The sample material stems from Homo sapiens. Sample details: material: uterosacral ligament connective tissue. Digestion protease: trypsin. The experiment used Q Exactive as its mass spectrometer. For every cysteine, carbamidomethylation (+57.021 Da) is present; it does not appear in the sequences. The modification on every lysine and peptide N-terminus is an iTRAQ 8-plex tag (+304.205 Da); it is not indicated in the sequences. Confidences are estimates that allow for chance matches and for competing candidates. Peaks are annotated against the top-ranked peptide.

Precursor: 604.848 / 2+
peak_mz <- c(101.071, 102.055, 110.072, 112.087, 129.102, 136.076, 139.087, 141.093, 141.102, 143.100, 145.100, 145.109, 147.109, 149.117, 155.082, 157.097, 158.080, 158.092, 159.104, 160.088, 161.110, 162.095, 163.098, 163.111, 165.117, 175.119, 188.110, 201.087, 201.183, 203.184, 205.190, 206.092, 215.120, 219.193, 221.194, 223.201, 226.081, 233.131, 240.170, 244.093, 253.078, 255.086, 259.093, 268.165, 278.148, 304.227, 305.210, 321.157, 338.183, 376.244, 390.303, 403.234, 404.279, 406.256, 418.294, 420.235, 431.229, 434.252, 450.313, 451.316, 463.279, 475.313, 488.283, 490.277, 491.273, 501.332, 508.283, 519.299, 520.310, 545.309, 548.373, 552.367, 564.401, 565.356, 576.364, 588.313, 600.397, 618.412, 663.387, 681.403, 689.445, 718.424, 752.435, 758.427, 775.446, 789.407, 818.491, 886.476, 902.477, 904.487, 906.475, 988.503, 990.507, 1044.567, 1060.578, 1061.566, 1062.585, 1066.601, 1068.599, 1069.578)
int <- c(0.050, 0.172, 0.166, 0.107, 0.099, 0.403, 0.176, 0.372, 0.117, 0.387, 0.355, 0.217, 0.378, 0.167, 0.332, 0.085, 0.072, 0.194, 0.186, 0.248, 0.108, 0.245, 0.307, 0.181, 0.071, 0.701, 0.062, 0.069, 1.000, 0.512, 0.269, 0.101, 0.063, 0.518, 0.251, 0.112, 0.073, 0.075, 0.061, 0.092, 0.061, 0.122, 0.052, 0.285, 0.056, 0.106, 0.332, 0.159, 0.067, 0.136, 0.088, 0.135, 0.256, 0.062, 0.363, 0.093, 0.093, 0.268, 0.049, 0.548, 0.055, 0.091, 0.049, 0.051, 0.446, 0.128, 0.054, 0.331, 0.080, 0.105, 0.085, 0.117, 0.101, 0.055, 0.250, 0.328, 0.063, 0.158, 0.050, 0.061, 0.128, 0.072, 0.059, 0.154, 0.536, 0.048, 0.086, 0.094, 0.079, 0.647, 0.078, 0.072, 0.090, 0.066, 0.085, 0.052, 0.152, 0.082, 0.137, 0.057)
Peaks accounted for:
- y(1) +R, 175.119
- y(2) +Y, 338.183
- y(4) +GL, 508.283
- y(6) +IP, 718.424
- y(7) +G, 775.446
- b(1) +E, 434.252
- b(2) +G, 491.273
- b(5) +IPG, 758.427
- y(1)-NH3, 158.092
- y(2)-NH3, 321.157
- y(4)-H2O, 490.277
- y(5)-NH3, 588.313
- a(1), 406.256
- a(2), 463.279
- a(3), 576.364
- internal GIP, 268.165
- internal PGLY, 431.229
- imm(E), 102.055
- imm(R-NH3), 112.087
- imm(Y), 136.076
- tag ion, 305.210
Candidate: EGIPGLYR, 95%
Elemental formula: C48[13C]7H89N14[15N]O15; Calculated mass: 1207.6868 Da; Share of listed intensity explained: 27%; Bonds covered: 6 of 7; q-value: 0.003; Source protein: Mitochondrial adenyl nucleotide antiporter SLC25A24 (SLC25A24, Q6NUK1); Protein positions: 438-445; Taxon: Homo sapiens; Precursor neutral mass: 1207.681 Da; Order not shown by the fragments: I3-P4